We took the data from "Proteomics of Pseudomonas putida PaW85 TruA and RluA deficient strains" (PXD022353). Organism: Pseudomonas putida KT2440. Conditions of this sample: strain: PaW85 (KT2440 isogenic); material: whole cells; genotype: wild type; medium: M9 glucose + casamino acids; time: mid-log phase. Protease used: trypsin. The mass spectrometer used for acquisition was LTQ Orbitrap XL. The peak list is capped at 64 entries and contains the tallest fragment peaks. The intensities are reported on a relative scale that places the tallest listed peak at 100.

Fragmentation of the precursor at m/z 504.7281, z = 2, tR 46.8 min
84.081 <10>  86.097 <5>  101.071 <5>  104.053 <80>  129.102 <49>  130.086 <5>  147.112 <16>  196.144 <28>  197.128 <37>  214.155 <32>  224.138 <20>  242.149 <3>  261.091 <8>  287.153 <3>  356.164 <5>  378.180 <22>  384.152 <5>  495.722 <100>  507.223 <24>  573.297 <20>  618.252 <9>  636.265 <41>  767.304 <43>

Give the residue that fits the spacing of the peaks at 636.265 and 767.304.
The gap equals 131.039 and corresponds to methionine (M), which has a residue mass of 131.040.

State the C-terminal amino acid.
Lysine, symbol K.

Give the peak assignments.
84.081 → imm K-17
86.097 → imm L/I
101.071 → a1
104.053 → imm M
129.102 → y1-18
130.086 → y1-17
147.112 → y1
214.155 → a2
224.138 → b2-18
242.149 → b2
261.091 → internal-ME
356.164 → b3-17
378.180 → y3
384.152 → y6^2
495.722 → p-18^2
507.223 → y4
618.252 → y5-18
636.265 → y5
767.304 → y6

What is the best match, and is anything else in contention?
* QLMEEC[Carbamidomethyl]AK (near certain)